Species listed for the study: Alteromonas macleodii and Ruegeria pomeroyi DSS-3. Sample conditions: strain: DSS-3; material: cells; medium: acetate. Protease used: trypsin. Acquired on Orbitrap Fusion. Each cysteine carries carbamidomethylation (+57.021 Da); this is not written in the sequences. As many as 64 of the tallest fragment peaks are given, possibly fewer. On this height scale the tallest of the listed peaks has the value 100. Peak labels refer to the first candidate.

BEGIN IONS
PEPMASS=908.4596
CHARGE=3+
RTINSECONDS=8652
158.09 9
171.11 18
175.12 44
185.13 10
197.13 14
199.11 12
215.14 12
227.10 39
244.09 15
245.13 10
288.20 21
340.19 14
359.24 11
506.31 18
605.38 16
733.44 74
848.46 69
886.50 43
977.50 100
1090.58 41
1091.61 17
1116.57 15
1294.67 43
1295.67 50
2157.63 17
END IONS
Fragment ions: 158.09: y1-NH3; 171.11: b2; 175.12: y1; 185.13: internal AL; 199.11: internal PE-CO; 227.10: internal PE; 244.09: internal DGA; 288.20: y2; 340.19: internal PEI; 359.24: y3; 506.31: y4; 605.38: y5; 733.44: y7; 848.46: y8; 977.50: y9; 1090.58: y10; 1294.67: y12; 1295.67: y12 13C
Best match: AVATEVAEGDFPEIGFLEDGAVFALR (90%)
Elemental formula: C124H187N29O40 | Monoisotopic mass: 2722.3490 Da | Precursor mass error: +2.9 ppm | Bond coverage: 11 of 25 | Protein: PpiC domain-containing protein (SPO2145, Q5LRI3) | Protein's organism: Ruegeria pomeroyi